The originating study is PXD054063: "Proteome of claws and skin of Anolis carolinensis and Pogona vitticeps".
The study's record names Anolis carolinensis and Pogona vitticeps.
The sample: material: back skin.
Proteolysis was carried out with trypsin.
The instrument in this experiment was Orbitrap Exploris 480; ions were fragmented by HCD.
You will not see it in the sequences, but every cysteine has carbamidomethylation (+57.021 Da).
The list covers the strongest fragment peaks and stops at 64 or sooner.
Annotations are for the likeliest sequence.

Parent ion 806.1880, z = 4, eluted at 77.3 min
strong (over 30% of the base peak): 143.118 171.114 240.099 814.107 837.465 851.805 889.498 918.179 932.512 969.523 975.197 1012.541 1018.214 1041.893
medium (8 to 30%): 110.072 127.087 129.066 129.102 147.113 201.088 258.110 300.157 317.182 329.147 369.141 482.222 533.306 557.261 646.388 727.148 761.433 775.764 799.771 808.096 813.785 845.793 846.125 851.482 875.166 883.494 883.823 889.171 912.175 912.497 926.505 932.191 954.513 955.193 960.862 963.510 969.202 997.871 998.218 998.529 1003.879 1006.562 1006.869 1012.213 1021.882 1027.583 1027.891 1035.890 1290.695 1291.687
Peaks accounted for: 110.072 is immonium H, 129.102 is y1-H2O, 143.118 is a2, 147.113 is y1, 171.114 is b2, 300.157 is b3, 329.147 is int(AEQ), 533.306 is y4, 557.261 is b5, 646.388 is y5, 813.785 is y21^3+, 851.482 is y22^3+, 889.171 is y23^3+, 932.191 is y24^3+, 932.512 is y16-NH3^2+, 1290.695 is y11
Potential peptides:
1. VAEQELLDASERVQLLHTQNTSLINTK(+43.01)K (unlikely)
Neutral mass: 3220.723 Da